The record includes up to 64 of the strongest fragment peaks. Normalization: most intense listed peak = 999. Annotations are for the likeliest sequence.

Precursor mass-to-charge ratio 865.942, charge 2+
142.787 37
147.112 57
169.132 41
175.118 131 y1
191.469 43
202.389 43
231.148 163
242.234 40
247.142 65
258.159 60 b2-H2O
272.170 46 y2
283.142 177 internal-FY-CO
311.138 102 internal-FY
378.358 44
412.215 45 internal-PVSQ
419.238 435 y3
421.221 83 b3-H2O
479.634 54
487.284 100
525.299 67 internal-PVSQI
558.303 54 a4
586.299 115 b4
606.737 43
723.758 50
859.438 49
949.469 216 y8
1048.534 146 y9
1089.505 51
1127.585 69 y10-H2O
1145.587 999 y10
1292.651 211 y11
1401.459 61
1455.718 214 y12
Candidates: {"KFYFPVSQISDFPR": "confident, 99%"}
Monoisotopic mass: 1729.8828 Da; Intensity explained: 77%; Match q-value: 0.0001; Protein match: Beta-N-acetylglucosaminidase-like protein Glycoside hydrolase family 20 (Fjoh_4556, A5FB64); Residues: 146-159; Organism: Flavobacterium johnsoniae; Neutral mass: 1729.869 Da

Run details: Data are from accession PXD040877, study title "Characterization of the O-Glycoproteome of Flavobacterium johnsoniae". Taxon: Flavobacterium johnsoniae UW101. Sample details: strain: UW101; material: soluble fraction; extract: SDS-PAGE gel bands, trypsin digest. Proteolytic enzyme: trypsin. Acquired on Orbitrap Fusion Lumos.